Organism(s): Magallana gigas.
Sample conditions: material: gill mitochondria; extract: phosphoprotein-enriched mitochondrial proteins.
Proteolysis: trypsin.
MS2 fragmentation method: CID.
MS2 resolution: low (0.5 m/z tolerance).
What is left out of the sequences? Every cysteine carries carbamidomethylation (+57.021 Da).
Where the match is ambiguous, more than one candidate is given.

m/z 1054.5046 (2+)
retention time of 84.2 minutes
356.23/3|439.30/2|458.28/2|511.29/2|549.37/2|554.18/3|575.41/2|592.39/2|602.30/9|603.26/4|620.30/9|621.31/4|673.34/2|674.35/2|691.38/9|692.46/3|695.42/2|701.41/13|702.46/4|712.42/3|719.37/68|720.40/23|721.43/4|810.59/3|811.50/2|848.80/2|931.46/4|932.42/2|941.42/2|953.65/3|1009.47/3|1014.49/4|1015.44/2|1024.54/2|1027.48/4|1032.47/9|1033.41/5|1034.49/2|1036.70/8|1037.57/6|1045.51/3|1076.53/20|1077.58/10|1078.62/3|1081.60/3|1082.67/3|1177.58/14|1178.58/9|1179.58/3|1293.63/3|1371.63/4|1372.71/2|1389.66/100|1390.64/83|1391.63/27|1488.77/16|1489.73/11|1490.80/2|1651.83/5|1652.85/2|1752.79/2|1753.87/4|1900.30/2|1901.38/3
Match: AHFTYVPDTPPAVYGDTTR - 99%
Formula: C96H138N24O30
Monoisotopic mass: 2107.0011 Da
Error: -3.0 ppm
Bonds covered: 8 of 18
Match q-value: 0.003
Neutral mass: 2106.995 Da
Peptide ends: one end was not made by the enzyme
Order not fixed by the main ion series: A1-F3, P7-D8, P10-V13, G15-R19
Peak annotations: b3 (356.23), b4-18 (439.30), y5 (549.37), a5 (592.39), b5-18 (602.30), b5 (620.30), b5 13C (621.31), a6 (691.38), b6-18 (701.41), b6-18 13C (702.46), y6 (712.42), b6 (719.37), b6 13C (720.40), b8 (931.46), b8 13C (932.42), b9-18 (1014.49), b9 (1032.47), b9 13C (1033.41), prec-18^2+ (1045.51), y10 (1076.53), y10 13C (1077.58), y11 (1177.58), y11 13C (1178.58), y13-18 (1371.63), y13 (1389.66), y13 13C (1390.64), y14 (1488.77), y14 13C (1489.73), y15 (1651.83), y15 13C (1652.85)